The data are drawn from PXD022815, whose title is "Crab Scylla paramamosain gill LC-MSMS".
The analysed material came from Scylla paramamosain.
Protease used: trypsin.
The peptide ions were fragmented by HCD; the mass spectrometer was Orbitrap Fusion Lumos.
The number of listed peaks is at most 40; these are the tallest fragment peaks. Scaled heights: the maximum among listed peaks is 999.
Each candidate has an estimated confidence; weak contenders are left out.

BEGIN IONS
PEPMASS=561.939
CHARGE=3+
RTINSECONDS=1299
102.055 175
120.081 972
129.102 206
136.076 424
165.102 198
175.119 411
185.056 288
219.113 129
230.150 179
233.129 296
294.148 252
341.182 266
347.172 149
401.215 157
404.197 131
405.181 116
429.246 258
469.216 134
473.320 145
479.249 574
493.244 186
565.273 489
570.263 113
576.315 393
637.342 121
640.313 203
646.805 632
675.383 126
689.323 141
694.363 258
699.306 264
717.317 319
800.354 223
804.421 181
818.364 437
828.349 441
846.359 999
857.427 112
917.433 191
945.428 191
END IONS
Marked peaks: 294.148 y2+ +M(ox)K; 493.244 y4+ +AQ; 640.313 y5+ +F; 717.317 b6+; 846.359 b7+ +E; 945.428 b8+ +V; 129.102 y1-H2O+; 230.150 y2-CH4SO+; 404.197 y3-H2O+; 405.181 y3-NH3+; 429.246 y4-CH4SO+; 576.315 y5-CH4SO+; 675.383 y6-CH4SO+; 469.216 b4-H2O+; 570.263 b5-H2O+; 699.306 b6-H2O+; 828.349 b7-H2O+; 102.055 a1+; 689.323 a6+; 818.364 a7+; 917.433 a8+; 347.172 FAQ internal; 120.081 imm(F)
First choice: ESNRTEEVVFAQM(ox)K 0.90
Calculated mass: 1682.7934 Da
Explained intensity: 57%
Backbone bonds with an ion: 6 of 13
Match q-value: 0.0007